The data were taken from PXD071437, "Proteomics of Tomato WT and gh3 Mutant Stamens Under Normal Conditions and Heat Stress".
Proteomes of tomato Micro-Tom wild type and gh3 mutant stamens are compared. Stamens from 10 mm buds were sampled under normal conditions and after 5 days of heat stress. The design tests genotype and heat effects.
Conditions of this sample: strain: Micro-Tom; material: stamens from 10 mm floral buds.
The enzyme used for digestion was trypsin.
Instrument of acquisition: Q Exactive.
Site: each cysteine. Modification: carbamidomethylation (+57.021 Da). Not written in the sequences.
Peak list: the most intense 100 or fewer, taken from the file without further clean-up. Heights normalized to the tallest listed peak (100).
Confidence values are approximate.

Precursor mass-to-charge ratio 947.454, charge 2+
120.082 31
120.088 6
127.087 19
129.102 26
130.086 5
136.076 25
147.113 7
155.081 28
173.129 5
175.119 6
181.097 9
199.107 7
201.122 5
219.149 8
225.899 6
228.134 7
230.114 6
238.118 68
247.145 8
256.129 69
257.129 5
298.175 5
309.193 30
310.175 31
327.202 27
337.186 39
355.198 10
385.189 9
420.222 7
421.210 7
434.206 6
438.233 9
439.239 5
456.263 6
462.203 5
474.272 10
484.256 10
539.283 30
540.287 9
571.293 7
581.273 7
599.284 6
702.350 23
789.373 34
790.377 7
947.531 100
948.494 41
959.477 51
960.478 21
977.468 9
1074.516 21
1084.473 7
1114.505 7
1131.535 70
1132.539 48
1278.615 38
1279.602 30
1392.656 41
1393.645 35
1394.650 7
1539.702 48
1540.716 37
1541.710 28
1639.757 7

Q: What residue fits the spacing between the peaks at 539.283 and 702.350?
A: The gap comes to 163.067. The residue that fits is tyrosine (Y), residue mass 163.063.

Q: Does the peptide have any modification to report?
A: No.

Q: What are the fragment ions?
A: {"147.113": "y1", "310.175": "y2", "438.233": "y3", "539.283": "y4", "702.350": "y5", "789.373": "y6", "959.477": "y8", "1074.516": "y9", "1131.535": "y10", "1278.615": "y11", "1392.656": "y12", "1539.702": "y13", "155.081": "b2", "256.129": "b3", "355.198": "b4", "129.102": "y1-H2O", "130.086": "y1-NH3", "420.222": "y3-H2O", "421.210": "y3-NH3", "1114.505": "y10-NH3", "238.118": "b3-H2O", "337.186": "b4-H2O", "484.256": "b5-H2O", "599.284": "b6-NH3", "127.087": "a2", "228.134": "a3", "327.202": "a4", "173.129": "int(TV-CO)", "181.097": "int(PT-H2O)", "199.107": "int(PT)", "201.122": "int(TV)", "219.149": "int(VF-CO)", "230.114": "int(TQ)", "247.145": "int(VF)", "298.175": "int(PTV)", "120.082": "immonium F", "136.076": "immonium Y", "257.129": "b3 isotope", "439.239": "y3 isotope", "540.287": "y4 isotope", "790.377": "y6 isotope", "960.478": "y8 isotope", "1132.539": "y10 isotope", "1540.716": "y13 isotope", "1541.710": "y13 2nd isotope"}

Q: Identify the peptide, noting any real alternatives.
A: GPTVFNFGDGLSYTQYK
Estimated confidence: almost certain
Not ruled out: none

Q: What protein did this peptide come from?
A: Fibronectin type III-like domain-containing protein (LOC543515, A0A3Q7EQN7), residues 629 to 645 (not unique: other genes encoding it, 1).

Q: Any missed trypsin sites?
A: Zero.

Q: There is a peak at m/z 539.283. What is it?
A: The signal at m/z 539.283 is annotated y4: the last 4 residues (TQYK), charge 1+.

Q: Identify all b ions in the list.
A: b2, b3 and b4.